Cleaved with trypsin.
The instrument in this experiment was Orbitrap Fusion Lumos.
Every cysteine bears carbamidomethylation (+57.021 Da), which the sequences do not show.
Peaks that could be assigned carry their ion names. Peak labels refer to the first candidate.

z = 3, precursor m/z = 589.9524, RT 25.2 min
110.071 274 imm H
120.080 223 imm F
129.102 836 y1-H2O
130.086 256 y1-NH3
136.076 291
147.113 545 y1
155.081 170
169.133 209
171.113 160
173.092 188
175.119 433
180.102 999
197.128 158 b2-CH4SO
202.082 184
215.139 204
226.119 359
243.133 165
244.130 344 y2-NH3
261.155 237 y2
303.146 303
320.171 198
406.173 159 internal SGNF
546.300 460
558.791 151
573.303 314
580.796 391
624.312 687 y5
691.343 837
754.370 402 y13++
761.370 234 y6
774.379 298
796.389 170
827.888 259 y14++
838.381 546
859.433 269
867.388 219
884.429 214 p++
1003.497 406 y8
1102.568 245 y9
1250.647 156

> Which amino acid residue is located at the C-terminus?
It is lysine (K).

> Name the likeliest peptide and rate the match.
IM[Oxidation]SGNFVLEHPEHNK
Probability correct: 99%

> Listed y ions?
y1, y2, y5, y6, y8, y9, y13 and y14.

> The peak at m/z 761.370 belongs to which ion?
Ion y6 is the peak at m/z 761.370: the last 6 residues (HPEHNK), charge 1+.

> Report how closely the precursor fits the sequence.
The calculated value is m/z 589.9543, and the resulting error is -3.2 ppm.

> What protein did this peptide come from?
Toxin-antitoxin system YwqK family antitoxin (CUC04_01625, A0A2G9IEN7), residues 365 to 379.